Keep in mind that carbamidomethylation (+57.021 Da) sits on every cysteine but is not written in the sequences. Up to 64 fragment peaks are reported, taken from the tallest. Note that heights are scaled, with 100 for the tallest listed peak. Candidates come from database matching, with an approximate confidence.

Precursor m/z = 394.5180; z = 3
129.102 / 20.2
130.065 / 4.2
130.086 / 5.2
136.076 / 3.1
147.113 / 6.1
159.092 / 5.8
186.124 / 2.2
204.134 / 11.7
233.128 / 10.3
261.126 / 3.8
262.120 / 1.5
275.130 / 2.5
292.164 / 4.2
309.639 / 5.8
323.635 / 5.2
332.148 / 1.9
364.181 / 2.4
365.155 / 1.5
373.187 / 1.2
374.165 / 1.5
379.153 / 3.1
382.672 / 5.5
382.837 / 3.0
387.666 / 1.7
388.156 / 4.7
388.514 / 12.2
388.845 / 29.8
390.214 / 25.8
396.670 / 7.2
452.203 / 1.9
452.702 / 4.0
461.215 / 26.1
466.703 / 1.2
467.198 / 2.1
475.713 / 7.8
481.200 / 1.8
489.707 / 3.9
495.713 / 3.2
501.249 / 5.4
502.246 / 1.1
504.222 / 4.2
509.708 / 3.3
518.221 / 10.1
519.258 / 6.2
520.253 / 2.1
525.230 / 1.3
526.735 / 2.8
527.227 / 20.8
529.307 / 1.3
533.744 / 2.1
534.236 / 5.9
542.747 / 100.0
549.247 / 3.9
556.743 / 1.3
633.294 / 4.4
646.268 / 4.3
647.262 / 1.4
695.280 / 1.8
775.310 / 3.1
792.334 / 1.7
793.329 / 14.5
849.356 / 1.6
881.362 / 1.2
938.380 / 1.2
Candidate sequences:
  PYKCNEWGK (prob. 0.99)
Mods: only the fixed ones
Calculated monoisotopic mass: 1180.5335 Da
Mass error: -1.1 ppm
Intensity explained: 81%
Measured neutral mass: 1180.532 Da
Peak annotations: 129.102 [y1-H2O], 130.086 [y1-NH3], 136.076 [Y immonium], 147.113 [y1], 159.092 [W immonium], 186.124 [y2-H2O], 204.134 [y2], 233.128 [a2], 261.126 [b2], 275.130 [b4²⁺], 292.164 [internal-YK], 323.635 [b5-NH3²⁺], 332.148 [b5²⁺], 373.187 [y3-NH3], 387.666 [b6-H2O²⁺], 388.156 [b6-NH3²⁺], 388.514 [parent-H2O³⁺], 388.845 [parent-NH3³⁺], 390.214 [y3], 396.670 [b6²⁺], 452.702 [y7-NH3²⁺], 461.215 [y7²⁺], 481.200 [b7-NH3²⁺], 489.707 [b7²⁺], 501.249 [y4-H2O], 509.708 [b8-NH3²⁺], 518.221 [b8²⁺], 519.258 [y4], 533.744 [y8-H2O²⁺], 534.236 [y8-NH3²⁺], 542.747 [y8²⁺], 549.247 [b4], 633.294 [y5], 646.268 [b5-NH3], 775.310 [b6-NH3], 792.334 [b6], 793.329 [y6]

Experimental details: Conditions of this sample: run type: standard. For these spectra the fragmentation method was HCD. Origin: chemical peptide synthesis.